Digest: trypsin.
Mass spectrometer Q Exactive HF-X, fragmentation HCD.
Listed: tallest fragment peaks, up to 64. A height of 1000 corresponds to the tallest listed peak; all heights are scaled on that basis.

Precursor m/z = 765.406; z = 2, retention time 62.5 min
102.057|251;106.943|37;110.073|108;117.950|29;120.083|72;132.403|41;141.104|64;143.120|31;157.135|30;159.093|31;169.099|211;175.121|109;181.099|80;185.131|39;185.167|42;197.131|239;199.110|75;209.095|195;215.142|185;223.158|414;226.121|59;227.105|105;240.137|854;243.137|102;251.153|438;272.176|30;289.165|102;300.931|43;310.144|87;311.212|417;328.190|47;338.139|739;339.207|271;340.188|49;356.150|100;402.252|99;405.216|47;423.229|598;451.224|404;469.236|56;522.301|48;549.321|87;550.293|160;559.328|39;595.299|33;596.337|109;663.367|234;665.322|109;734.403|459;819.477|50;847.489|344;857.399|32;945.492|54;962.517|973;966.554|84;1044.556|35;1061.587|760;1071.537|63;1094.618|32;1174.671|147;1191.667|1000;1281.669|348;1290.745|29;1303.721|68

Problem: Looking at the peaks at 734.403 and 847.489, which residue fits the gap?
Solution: The observed gap, 113.086, agrees with the residue mass of leucine or isoleucine (L/I), 113.084.

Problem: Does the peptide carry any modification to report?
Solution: Negative.

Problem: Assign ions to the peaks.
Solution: 175.121 is y(1) +R; 289.165 is y(2) +N; 402.252 is y(3) +L; 549.321 is y(4) +F; 663.367 is y(5) +N; 734.403 is y(6) +A; 847.489 is y(7) +L; 962.517 is y(8) +D; 1061.587 is y(9) +V; 1174.671 is y(10) +I; 1303.721 is y(11) +E; 227.105 is b(2) +EP; 356.150 is b(3) +E; 469.236 is b(4) +I; 945.492 is y(8)-17; 1044.556 is y(9)-17; 209.095 is b(2)-18; 338.139 is b(3)-18; 451.224 is b(4)-18; 550.293 is b(5)-18; 665.322 is b(6)-18; 102.057 is a(1); 199.110 is a(2); 157.135 is int(LA-28); 185.131 is int(LA); 215.142 is int(EI-28); 243.137 is int(EI); 328.190 is int(IVD); 120.083 is F immonium

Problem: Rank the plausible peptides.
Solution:
#1 EPEIVDLANFLNR 90%

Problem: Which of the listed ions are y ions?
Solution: y1, y2, y3, y4, y5, y6, y7, y8, y9, y10 and y11.

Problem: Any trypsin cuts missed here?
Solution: No missed sites.

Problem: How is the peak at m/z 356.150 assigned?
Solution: The peak at m/z 356.150 belongs to b(3), i.e. the first 3 residues (EPE), charge 1+.